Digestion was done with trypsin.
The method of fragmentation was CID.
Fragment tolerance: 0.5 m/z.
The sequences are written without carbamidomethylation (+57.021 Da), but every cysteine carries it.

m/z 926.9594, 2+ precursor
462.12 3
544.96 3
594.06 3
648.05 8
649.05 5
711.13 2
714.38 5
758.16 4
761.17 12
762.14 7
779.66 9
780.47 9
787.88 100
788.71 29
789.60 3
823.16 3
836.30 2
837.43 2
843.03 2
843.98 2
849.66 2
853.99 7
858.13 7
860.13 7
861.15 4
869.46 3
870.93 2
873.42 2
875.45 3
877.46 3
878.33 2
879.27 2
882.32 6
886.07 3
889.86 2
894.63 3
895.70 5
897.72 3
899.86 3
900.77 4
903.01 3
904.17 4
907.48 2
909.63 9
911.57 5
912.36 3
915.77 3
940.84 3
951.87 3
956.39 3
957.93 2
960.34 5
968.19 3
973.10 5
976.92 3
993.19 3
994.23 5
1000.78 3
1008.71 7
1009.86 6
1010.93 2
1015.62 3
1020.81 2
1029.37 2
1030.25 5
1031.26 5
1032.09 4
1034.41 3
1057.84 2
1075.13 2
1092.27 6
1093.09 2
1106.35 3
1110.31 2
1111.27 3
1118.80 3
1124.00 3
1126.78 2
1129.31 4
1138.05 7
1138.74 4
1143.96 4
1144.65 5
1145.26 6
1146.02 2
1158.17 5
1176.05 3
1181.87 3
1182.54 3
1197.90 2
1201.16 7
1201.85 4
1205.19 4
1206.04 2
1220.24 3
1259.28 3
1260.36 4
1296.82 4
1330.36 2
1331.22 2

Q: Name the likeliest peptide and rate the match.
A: DYPFANDGLVLWDSIK
Probability correct: 0.99

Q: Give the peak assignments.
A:
ion	m/z
y4	462.12
b5	594.06
y5	648.05
y6	761.17
y6 M+1	762.14
y14++	787.88
b7	823.16
b9	993.19
y9	1030.25
b10	1092.27
b10 M+1	1093.09
y10	1145.26
y12	1330.36

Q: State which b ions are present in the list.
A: b5, b7, b9 and b10.

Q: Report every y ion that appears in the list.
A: y4, y5, y6, y9, y10, y12 and y14.